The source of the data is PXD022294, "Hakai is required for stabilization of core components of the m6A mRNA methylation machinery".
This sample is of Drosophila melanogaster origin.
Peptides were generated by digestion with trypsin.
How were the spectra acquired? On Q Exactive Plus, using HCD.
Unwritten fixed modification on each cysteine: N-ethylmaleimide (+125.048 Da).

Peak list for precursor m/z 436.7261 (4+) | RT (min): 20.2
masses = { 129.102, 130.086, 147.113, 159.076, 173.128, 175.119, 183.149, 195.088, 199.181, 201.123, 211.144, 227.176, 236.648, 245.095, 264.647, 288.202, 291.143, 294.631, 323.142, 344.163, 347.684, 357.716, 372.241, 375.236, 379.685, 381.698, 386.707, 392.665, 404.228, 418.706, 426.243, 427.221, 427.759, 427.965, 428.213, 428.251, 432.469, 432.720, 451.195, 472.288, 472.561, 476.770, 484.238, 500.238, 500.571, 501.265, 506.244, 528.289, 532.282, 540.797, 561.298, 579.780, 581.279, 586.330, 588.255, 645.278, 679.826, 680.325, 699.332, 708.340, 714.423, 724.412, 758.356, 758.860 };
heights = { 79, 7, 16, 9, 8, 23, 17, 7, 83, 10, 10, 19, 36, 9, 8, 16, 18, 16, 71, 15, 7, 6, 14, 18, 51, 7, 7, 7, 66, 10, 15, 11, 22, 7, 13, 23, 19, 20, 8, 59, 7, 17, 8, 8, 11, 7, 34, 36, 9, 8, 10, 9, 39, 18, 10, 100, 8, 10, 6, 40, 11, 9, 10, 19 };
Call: KVTGDM[Dioxidation]QTHKNPSLR
Posterior probability: 90%
Other possibilities: none
Theoretical neutral mass: 1742.8734 Da | Matched intensity: 34% | Backbone bonds with an ion: 13 of 14 | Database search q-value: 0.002 | From protein: Adenylyl cyclase-associated protein (capt, Q9VPX6) | Organism: Drosophila melanogaster | Measured neutral mass: 1742.875 Da
Peak identities: y(1) (175.12), b(2)-NH3 (211.14), y(4)²⁺ (236.65), y(2) (288.20), b(9)³⁺ (344.16), y(6)²⁺ (357.72), y(3) (375.24), y(7)²⁺ (426.24), p-NH3⁴⁺ (432.47), p-NH3⁴⁺ iso1 (432.72), y(4) (472.29), y(12)³⁺ (472.56), y(8)²⁺ (476.77), b(5)-NH3 (484.24), b(5) (501.27), y(13)³⁺ (506.24), y(9)-NH3²⁺ (532.28), y(9)²⁺ (540.80), b(10)²⁺ (579.78), y(5) (586.33), y(11)²⁺ (679.83), y(11)²⁺ iso1 (680.33), y(12)-H2O²⁺ (699.33), y(12)²⁺ (708.34), y(6) (714.42), y(13)²⁺ (758.86)